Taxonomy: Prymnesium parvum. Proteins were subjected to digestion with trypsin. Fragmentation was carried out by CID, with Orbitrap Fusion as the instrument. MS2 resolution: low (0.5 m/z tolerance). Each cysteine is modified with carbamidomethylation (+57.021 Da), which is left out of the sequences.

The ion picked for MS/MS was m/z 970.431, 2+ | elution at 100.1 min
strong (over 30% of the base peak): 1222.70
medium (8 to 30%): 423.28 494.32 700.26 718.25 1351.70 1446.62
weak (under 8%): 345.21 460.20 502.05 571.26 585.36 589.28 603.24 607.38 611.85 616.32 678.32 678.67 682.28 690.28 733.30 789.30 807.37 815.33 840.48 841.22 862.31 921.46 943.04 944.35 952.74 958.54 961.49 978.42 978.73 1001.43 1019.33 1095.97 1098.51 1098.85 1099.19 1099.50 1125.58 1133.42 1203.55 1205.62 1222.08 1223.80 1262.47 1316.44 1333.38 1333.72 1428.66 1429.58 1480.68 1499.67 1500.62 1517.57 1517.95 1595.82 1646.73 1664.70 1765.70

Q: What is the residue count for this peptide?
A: Its length is 18 residues.

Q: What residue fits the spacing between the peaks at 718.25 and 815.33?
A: A residue mass of 97.05, that of proline (P), matches the observed gap of 97.08.

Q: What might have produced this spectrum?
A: DTGADEEPFGNEALAFTR 0.99

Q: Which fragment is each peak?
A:
mz,ion
423.28,y3
494.32,y4
607.38,y5
678.32,y6
807.37,y7
921.46,y8
978.42,y9
1125.58,y10
1222.70,y11
1351.70,y12
1480.68,y13
1595.82,y14
345.21,b4
460.20,b5
718.25,b7
815.33,b8
1133.42,b11
1262.47,b12
1446.62,b14
1517.57,b15
1664.70,b16
1765.70,b17
571.26,b6-H2O
700.26,b7-H2O
944.35,b9-H2O
1001.43,b10-H2O
1428.66,b14-H2O
1499.67,b15-H2O
1646.73,b16-H2O
1223.80,y11+i

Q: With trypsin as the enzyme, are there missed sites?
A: Missed cleavages: none.

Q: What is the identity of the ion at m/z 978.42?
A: The peak at m/z 978.42 is assigned to y9, which represents the last 9 residues (GNEALAFTR), charge 1+.

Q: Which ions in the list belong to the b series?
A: b4, b5, b7, b8, b11, b12, b14, b15, b16 and b17.

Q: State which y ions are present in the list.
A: y3, y4, y5, y6, y7, y8, y9, y10, y11, y12, y13 and y14.